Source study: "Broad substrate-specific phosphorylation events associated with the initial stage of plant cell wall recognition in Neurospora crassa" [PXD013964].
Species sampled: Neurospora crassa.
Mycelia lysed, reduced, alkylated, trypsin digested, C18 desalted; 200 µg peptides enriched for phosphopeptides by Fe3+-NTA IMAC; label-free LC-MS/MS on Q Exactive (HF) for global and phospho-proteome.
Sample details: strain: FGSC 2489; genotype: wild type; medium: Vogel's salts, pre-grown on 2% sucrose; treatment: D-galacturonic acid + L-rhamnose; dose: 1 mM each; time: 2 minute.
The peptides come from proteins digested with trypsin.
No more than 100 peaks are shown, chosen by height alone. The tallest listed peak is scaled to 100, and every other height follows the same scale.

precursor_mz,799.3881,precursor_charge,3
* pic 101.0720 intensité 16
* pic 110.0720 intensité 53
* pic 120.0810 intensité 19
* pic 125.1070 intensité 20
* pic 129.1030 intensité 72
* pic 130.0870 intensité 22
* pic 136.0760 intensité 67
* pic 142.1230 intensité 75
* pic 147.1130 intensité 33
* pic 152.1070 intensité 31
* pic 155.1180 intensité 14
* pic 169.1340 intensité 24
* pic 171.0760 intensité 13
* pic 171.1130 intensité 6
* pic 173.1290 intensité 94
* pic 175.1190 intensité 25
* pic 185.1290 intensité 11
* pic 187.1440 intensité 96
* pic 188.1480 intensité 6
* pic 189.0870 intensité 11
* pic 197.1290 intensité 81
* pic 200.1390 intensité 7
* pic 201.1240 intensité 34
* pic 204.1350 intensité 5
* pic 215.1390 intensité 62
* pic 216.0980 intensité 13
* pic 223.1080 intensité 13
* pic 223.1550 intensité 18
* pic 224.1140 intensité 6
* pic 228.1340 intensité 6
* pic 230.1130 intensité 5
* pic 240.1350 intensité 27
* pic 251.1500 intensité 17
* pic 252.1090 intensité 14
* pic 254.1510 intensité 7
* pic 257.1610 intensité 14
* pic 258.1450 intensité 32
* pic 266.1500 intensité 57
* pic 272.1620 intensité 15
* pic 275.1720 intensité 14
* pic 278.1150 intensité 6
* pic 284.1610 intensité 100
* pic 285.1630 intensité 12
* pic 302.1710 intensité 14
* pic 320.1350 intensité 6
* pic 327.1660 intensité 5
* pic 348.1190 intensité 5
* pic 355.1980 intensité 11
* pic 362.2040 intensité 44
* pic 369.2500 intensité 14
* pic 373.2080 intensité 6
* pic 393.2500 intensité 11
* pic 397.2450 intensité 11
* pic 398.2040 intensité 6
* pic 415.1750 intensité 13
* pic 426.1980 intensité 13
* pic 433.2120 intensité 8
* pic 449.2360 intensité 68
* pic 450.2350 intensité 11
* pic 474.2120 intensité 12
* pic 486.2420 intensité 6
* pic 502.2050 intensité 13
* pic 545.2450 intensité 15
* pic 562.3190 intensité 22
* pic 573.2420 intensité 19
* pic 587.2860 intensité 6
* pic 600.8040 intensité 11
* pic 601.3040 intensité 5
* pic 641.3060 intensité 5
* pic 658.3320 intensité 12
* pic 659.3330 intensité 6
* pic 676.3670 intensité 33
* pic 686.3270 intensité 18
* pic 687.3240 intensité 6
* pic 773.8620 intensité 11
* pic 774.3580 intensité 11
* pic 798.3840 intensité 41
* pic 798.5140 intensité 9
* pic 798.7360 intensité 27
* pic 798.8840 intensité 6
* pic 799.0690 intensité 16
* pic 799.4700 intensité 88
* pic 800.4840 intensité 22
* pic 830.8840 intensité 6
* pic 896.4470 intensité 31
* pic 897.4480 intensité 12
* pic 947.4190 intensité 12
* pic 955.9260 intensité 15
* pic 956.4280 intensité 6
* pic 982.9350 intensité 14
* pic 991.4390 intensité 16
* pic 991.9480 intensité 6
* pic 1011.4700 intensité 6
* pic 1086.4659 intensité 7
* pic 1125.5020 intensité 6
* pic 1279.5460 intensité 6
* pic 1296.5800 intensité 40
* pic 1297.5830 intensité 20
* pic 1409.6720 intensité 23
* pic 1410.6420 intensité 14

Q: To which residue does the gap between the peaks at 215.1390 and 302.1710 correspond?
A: Measured gap 87.0320 versus residue mass 87.0320: a match to serine (S).

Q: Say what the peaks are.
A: 147.1130 [y1+ +K], 275.1720 [y2+ +Q], 362.2040 [y3+ +S], 449.2360 [y4+ +S], 562.3190 [y5+ +L], 676.3670 [y6+ +N], 896.4470 [y8+ +GY], 1011.4700 [y9+ +D], 1125.5020 [y10+ +N], 1296.5800 [y12+ +GN], 1409.6720 [y13+ +L], 773.8620 [y14++ +H], 830.8840 [y15++ +N], 955.9260 [y17++ +SY], 991.4390 [y18++ +A], 215.1390 [b2+ +LT], 302.1710 [b3+ +S], 129.1030 [y1-H2O+], 130.0870 [y1-NH3+], 257.1610 [y2-H2O+], 258.1450 [y2-NH3+], 1279.5460 [y12-NH3+], 947.4190 [y17-NH3++], 982.9350 [y18-NH3++], 197.1290 [b2-H2O+], 284.1610 [b3-H2O+], 397.2450 [b4-H2O+], 187.1440 [a2+], 171.0760 [int TS-H2O], 171.1130 [int LG], 173.1290 [int SI-CO], 185.1290 [int IA], 189.0870 [int TS], 200.1390 [int NL-CO], 201.1240 [int SI], 216.0980 [int SQ], 223.1550 [int HL-CO], 224.1140 [int NH-CO], 228.1340 [int NL], 251.1500 [int HL], 252.1090 [int NH], 254.1510 [int SIA-H2O], 272.1620 [int SIA], 278.1150 [int YN], 373.2080 [int TSIA], 415.1750 [int YNH], 502.2050 [int SYNH], 101.0720 [imm. Q], 110.0720 [imm. H], 136.0760 [imm. Y], 188.1480 [a2+ 13C], 285.1630 [b3-H2O+ 13C], 450.2350 [y4+ 13C], 774.3580 [y14++ 13C], 897.4480 [y8+ 13C], 956.4280 [y17++ 13C], 991.9480 [y18++ 13C], 1297.5830 [y12+ 13C]

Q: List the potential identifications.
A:
#1 LTSIASYNHLGNNDGYNLSSQK: 99%

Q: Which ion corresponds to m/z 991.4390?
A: The ion observed at m/z 991.4390 is y18++. It represents the last 18 residues (ASYNHLGNNDGYNLSSQK), charge 2+.